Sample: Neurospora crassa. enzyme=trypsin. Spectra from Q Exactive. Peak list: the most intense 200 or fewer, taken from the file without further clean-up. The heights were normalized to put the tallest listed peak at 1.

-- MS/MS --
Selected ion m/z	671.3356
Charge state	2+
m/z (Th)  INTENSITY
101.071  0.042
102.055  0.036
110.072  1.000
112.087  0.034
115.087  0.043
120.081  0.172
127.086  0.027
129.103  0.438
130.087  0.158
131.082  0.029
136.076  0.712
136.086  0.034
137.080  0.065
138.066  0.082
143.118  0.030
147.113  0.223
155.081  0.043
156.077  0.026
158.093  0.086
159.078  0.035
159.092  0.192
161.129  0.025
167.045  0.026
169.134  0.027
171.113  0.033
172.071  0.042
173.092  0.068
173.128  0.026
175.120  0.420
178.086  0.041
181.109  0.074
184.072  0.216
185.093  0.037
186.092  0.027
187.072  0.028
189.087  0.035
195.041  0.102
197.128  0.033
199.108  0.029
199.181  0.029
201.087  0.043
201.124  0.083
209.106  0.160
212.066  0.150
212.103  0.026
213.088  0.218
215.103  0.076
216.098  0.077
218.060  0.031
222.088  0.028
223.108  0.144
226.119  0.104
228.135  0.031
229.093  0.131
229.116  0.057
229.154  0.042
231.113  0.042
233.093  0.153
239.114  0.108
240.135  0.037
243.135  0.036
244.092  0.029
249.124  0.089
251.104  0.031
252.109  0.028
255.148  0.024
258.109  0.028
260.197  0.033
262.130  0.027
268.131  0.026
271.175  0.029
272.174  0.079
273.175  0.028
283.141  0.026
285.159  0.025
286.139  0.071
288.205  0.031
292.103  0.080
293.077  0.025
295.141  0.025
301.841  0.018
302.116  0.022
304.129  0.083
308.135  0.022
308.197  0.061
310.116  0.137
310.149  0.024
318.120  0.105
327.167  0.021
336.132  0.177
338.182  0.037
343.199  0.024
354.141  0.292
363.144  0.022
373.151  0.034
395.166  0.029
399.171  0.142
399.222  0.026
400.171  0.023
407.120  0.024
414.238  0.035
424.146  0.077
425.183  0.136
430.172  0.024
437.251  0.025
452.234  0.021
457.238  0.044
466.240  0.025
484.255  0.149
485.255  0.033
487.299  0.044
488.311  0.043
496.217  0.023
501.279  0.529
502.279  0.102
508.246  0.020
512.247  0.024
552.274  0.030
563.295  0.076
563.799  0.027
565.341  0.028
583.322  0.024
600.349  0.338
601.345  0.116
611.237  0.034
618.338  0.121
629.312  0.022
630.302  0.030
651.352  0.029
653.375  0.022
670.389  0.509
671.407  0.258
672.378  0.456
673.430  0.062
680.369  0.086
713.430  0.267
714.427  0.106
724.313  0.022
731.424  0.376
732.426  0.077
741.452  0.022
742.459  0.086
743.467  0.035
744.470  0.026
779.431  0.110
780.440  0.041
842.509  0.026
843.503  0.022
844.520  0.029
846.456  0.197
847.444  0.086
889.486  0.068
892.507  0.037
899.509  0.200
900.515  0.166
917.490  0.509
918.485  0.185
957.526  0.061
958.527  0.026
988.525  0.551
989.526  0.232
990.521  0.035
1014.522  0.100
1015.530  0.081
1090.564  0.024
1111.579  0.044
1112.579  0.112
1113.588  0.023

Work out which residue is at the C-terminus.
Arginine, written R.

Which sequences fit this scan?
* DTHAADLMAGALR (secure, 99%)

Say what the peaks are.
immonium H at 110.072, immonium R-NH3 at 112.087, y(1)-NH3 at 158.093, y(1) at 175.120, a(2) at 189.087, internal AAD at 258.109, y(2)-NH3 at 271.175, y(2) at 288.205, internal THA at 310.149, b(3)-H2O at 336.132, b(3) at 354.141, internal HAAD at 395.166, b(4) at 425.183, y(5) at 487.299, b(5) at 496.217, y(11)++ at 563.295, y(11)++ isotope at 563.799, b(6) at 611.237, y(6) at 618.338, y(7) at 731.424, y(7) isotope at 732.426, y(8) at 846.456, y(9) at 917.490, y(10) at 988.525, y(10) isotope at 989.526, y(10) 2nd isotope at 990.521

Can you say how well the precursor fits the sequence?
Computed m/z 671.3326, giving +4.4 ppm error.

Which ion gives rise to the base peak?
At m/z 110.072 the ion is immonium H, which denotes the immonium ion of histidine.

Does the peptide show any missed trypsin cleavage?
No missed cleavages.

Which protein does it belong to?
acetyl-CoA C-acyltransferase (NCU04796, Q7S6N9), residues 54 to 66.